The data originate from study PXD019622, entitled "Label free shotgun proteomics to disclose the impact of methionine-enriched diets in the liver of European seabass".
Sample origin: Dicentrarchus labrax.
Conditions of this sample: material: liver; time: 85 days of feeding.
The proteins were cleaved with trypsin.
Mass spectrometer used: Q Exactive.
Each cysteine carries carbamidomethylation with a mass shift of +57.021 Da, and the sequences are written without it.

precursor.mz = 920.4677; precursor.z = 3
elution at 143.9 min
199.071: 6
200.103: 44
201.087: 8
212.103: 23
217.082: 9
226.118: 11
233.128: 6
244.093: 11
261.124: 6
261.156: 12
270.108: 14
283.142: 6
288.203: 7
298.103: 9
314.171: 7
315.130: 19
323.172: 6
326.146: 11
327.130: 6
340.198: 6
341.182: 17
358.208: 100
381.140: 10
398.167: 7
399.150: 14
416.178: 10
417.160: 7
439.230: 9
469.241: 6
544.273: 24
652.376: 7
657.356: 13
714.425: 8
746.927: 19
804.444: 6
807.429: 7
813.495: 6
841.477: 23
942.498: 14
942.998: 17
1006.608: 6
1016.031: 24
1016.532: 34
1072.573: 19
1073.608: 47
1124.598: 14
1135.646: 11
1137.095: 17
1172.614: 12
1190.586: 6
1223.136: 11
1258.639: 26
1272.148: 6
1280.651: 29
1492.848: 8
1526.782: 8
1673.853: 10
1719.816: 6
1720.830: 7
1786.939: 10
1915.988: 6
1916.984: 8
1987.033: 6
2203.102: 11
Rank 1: AQDTAELFFEDVRLPADALLGEPNK, 0.99
Monoisotopic mass: 2758.3814 Da; Share of listed intensity explained: 66%; Backbone bonds with an ion: 14 of 24; Protein match: Long-chain specific acyl-CoA dehydrogenase, mitochondrial (acadl, A0A8C4IX49); Species: Dicentrarchus labrax; Order taken from the database: A1-Q2, A5-E6, F9-E10, V12-L14, P15-D17, A18-L19, G21-E22, N24-K25
Fragment annotation: internal DT-H2O (199.071); b2 (200.103); internal AE (201.087); internal PN (212.103); internal DT (217.082); internal QD (244.093); y2 (261.156); b3-NH3 (298.103); internal AEL (314.171); b3 (315.130); y3-H2O (340.198); y3-NH3 (341.182); y3 (358.208); b4-H2O (398.167); b4-NH3 (399.150); b4 (416.178); internal DTAE (417.160); y4-H2O (469.241); y5 (544.273); y6 (657.356); y14^2 (746.927); y15^2 (804.444); y8 (841.477); y17^2 (942.498); y17^2 isotope (942.998); y18^2 (1016.031); y18^2 isotope (1016.532); y19^2 (1072.573); y11 (1124.598); y21^2 (1172.614); y22^2 (1223.136); y23-NH3^2 (1272.148); y23^2 (1280.651); y14 (1492.848)